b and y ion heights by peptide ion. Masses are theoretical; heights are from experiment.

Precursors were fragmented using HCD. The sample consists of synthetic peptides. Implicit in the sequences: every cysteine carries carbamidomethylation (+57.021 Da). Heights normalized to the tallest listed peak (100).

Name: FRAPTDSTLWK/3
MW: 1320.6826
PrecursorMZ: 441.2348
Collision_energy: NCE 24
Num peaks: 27
147.113 28 y(1)
188.111 6 b(3)++
223.642 4 y(3)++
236.637 14 b(4)++
274.166 11 y(4)++
287.161 18 b(5)++
304.177 25 b(2)
317.682 14 y(5)++
333.192 77 y(2)
344.674 30 b(6)++
375.214 84 b(3)
388.190 14 b(7)++
438.714 3 b(8)++
446.276 92 y(3)
472.267 3 b(4)
474.245 4 y(8)++
509.764 1 y(9)++
547.324 80 y(4)
573.314 46 b(5)
587.814 7 y(10)++
634.356 100 y(5)
688.341 75 b(6)
749.383 89 y(6)
775.373 14 b(7)
850.430 12 y(7)
876.421 8 b(8)
989.505 5 b(9)

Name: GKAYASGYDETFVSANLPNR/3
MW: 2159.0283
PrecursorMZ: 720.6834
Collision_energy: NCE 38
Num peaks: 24
175.119 20 y(1)
186.124 13 b(2)
257.161 6 b(3)
289.162 3 y(2)
386.209 51 y(7)++
386.215 51 y(3)
420.224 5 b(4)
491.261 7 b(5)
499.299 17 y(4)
509.277 2 y(9)++
578.293 5 b(6)
613.342 30 y(5)
635.315 3 b(7)
684.379 30 y(6)
763.368 2 y(13)++
771.411 100 y(7)
798.378 5 b(8)
870.479 37 y(8)
913.405 6 b(9)
1017.548 12 y(9)
1042.448 4 b(10)
1118.595 4 y(10)
1143.495 5 b(11)
1290.564 3 b(12)

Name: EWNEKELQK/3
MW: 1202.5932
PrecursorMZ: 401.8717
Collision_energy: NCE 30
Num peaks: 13
147.113 100 y(1)
259.153 10 y(4)++
275.171 31 y(2)
316.129 3 b(2)
323.200 17 y(5)++
387.721 18 y(6)++
388.255 47 y(3)
444.743 66 y(7)++
517.298 73 y(4)
537.783 4 y(8)++
645.393 39 y(5)
774.436 18 y(6)
888.479 4 y(7)

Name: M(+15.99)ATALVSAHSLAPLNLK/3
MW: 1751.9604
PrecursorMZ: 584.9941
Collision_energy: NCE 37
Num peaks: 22
147.113 38 y(1)
219.080 74 b(2)
260.197 31 y(2)
320.127 12 b(3)
374.240 27 y(3)
487.324 7 y(4)
496.798 22 y(9)++
532.317 4 y(10)++
575.833 19 y(11)++
584.377 100 y(5)
585.303 13 b(12)++
625.367 19 y(12)++
655.414 39 y(6)
681.909 11 y(13)++
717.427 12 y(14)++
767.951 6 y(15)++
768.498 26 y(7)
855.530 57 y(8)
992.589 27 y(9)
1063.626 9 y(10)
1150.658 26 y(11)
1249.726 8 y(12)